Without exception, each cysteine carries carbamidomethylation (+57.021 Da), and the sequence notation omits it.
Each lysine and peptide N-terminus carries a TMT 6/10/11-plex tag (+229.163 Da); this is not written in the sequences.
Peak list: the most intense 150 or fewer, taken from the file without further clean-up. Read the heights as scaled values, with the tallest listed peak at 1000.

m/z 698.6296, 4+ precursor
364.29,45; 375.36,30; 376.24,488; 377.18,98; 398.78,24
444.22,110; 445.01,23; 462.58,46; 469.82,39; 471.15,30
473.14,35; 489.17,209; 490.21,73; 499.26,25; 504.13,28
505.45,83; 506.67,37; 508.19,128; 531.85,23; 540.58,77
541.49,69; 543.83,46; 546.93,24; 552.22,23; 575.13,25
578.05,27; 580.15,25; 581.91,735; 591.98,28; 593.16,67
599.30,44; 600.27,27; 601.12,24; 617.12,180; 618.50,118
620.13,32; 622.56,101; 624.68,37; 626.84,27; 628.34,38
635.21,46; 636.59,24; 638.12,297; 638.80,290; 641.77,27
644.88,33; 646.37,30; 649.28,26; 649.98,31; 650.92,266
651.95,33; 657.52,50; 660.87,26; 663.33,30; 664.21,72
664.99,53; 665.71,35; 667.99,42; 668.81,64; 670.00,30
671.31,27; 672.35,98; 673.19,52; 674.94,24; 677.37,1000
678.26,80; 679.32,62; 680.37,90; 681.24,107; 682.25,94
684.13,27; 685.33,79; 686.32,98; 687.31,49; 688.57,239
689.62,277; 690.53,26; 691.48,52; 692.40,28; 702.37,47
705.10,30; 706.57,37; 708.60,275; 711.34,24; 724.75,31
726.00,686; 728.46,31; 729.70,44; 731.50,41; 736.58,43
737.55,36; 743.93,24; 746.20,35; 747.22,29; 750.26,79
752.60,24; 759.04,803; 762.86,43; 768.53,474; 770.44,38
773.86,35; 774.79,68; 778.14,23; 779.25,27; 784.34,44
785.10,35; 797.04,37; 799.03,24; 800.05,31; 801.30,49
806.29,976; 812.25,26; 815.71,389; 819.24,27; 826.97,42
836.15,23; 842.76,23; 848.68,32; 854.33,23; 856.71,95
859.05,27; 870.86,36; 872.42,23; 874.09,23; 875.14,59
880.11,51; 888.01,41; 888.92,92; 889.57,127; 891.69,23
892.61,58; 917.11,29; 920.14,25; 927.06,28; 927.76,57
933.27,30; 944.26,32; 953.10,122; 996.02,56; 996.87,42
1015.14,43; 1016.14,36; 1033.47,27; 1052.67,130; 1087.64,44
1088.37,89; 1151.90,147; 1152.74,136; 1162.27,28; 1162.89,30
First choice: LQQQCQFITDGYAAHLAQLK - high, 99%
Mods: only the fixed ones; Chemical formula: C119[13C]8H201N31[15N]2O35S; Theoretical neutral mass: 2790.4893 Da; Backbone bonds with an ion: 13 of 19; Source protein: Membrane-associated phosphatidylinositol transfer protein 2 (Pitpnm2, Q6ZPQ6); Species: Mus musculus
Fragment matches: 376.24 is y1, 489.17 is y2, 617.12 is y3, 505.45 is y7(2+), 622.56 is y9(2+), 650.92 is y10(2+), 708.60 is y11(2+), 759.04 is y12(2+), 815.71 is y13(2+), 888.92 is y14(2+), 953.10 is y15(2+), 581.91 is b7(2+), 856.71 is b12(2+), 1052.67 is b16(2+), 1151.90 is b18(2+) or y18-H2O(2+), 377.18 is y1 isotope, 490.21 is y2 isotope

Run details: Origin (species): Mus musculus. The study asks how loss of sacsin, the protein mutated in the inherited cerebellar ataxia ARSACS, causes cellular deficits. Sacsin knockout and wild type human SH-SY5Y cells and mouse primary cortical neurons were profiled by proteome, phosphoproteome, kinome and surfaceome analyses. The single run here is a TMT-multiplexed primary neuron proteome search result that combines both genotypes. Digestion: trypsin. Precursor fragmentation: CID. Fragment tolerance: 0.5 m/z.